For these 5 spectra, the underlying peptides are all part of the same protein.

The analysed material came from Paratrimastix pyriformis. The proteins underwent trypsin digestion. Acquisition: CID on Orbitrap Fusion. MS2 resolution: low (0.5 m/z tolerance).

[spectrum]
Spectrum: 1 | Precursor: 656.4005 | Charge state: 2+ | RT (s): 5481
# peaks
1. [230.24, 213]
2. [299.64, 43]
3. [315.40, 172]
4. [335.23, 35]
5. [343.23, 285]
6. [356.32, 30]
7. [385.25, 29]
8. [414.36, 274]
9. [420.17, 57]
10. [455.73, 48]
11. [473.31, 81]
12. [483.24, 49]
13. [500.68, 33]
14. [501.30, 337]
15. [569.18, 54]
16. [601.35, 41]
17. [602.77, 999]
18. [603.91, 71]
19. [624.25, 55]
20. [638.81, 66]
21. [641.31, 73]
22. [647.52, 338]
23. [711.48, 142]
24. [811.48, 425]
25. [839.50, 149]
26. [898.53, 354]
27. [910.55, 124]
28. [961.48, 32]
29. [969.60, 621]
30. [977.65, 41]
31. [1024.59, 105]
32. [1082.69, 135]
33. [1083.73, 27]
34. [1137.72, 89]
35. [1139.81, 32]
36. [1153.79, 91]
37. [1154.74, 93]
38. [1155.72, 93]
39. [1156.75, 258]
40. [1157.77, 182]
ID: [TMT6plex]-LASPLQANLR, 99%
Identified fragments:
969.60: y9
811.48: y7
898.53: y8
647.52: precursor-H2O²⁺
501.30: b3
343.23: b1
414.36: b2
315.40: a1
839.50: b6
711.48: b5
910.55: b7
1024.59: b8
1137.72: b9
473.31: y4 or a3
483.24: b3-H2O
601.35: y5
385.25: y3-NH3

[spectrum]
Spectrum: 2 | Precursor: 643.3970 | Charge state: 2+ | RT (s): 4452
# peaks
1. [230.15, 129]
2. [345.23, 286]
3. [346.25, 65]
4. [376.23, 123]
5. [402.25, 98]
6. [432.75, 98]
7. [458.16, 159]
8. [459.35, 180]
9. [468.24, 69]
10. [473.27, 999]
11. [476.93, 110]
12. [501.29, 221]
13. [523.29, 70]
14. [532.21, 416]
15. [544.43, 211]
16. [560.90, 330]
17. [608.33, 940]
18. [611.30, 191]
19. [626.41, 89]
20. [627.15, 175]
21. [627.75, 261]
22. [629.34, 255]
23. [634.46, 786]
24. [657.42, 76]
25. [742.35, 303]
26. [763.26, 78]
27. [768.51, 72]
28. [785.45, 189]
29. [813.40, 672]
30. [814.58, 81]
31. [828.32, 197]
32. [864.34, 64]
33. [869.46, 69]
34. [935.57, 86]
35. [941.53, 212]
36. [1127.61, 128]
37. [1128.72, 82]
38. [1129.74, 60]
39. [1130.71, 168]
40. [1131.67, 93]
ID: [TMT6plex]-DGVQLAPK[TMT6plex], 99%
Identified fragments:
473.27: y2 or a3
634.46: precursor-H2O²⁺
813.40: b6
742.35: b5
345.23: b1
629.34: b4
501.29: b3
941.53: y7
544.43: y3
611.30: b4-H2O
785.45: y5
376.23: y1
402.25: b2
814.58: b6 iso1
657.42: y4
768.51: y5-NH3

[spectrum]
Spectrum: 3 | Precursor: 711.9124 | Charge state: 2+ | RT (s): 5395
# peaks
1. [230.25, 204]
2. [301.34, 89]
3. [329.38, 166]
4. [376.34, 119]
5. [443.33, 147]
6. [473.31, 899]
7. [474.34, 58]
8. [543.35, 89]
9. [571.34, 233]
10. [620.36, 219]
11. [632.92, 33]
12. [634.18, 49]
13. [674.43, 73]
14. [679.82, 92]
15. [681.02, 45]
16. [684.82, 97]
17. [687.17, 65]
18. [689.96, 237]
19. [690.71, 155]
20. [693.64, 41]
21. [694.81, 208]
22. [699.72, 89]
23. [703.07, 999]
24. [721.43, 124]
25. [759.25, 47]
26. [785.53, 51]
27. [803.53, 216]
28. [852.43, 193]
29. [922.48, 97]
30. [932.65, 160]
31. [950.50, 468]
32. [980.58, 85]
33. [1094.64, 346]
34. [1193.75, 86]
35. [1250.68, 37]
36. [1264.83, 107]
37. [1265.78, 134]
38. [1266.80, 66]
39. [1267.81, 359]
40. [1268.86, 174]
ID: [TMT6plex]-VNQMTFPK[TMT6plex], 99%
Identified fragments:
703.07: precursor-H2O²⁺
473.31: y2
950.50: b6
1094.64: y7
571.34: b3
620.36: y3
803.53: b5
852.43: y5
329.38: b1
932.65: b6-H2O
443.33: b2
721.43: y4
376.34: y1
922.48: a6
301.34: a1
543.35: a3
980.58: y6
674.43: a4
474.34: y2 iso1
785.53: b5-H2O

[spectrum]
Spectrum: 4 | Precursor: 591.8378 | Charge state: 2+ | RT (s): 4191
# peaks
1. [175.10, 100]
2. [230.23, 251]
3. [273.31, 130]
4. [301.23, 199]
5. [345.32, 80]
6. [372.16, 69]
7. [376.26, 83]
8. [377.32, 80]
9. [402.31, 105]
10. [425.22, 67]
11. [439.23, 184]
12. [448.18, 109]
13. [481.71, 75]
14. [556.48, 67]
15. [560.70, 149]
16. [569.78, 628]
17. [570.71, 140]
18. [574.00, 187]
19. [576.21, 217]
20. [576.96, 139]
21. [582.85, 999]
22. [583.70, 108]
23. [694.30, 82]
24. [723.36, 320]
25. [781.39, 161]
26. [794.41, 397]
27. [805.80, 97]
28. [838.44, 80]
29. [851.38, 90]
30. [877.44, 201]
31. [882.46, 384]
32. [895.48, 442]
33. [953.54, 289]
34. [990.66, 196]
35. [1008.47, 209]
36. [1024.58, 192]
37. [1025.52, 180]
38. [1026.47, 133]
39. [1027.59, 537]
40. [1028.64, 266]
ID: [TMT6plex]-ATSSFATLR, 99%
Identified fragments:
582.85: precursor-H2O²⁺
895.48: b7
794.41: b6
882.46: y8
723.36: b5
576.21: b4
1008.47: b8
877.44: b7-H2O
301.23: b1
781.39: y7
273.31: a1
402.31: b2
175.10: y1
694.30: y6
372.16: y3-NH3

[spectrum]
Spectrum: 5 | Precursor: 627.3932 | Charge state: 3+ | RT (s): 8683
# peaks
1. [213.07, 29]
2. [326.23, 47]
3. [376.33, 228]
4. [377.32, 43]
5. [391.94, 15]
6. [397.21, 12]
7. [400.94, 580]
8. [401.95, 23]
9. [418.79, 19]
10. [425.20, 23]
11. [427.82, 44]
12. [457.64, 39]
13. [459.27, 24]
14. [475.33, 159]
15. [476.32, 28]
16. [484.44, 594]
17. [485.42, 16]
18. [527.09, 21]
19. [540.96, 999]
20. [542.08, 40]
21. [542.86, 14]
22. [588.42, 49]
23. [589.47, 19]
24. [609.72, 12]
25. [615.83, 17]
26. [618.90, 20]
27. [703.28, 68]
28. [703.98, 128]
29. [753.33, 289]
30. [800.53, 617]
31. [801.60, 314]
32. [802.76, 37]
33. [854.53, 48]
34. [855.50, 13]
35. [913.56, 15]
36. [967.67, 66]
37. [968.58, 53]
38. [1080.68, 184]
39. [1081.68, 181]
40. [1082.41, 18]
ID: [TMT6plex]-QGPLTQLIPDLVK[TMT6plex], 99%
Identified fragments:
540.96: b8²⁺
800.53: y5
484.44: b7²⁺
400.94: y5²⁺
801.60: y5 iso1
753.33: b12²⁺ or y12-H2O²⁺
376.33: y1
1080.68: b8
475.33: y2
967.67: b7
588.42: y3
854.53: b6
427.82: b6²⁺
377.32: y1 iso1
457.64: y6²⁺
476.32: y2 iso1
589.47: y3 iso1
913.56: y6
855.50: b6 iso1

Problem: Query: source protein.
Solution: E3 ubiquitin-protein ligase (PAPYR_3188, A0ABQ8UN07).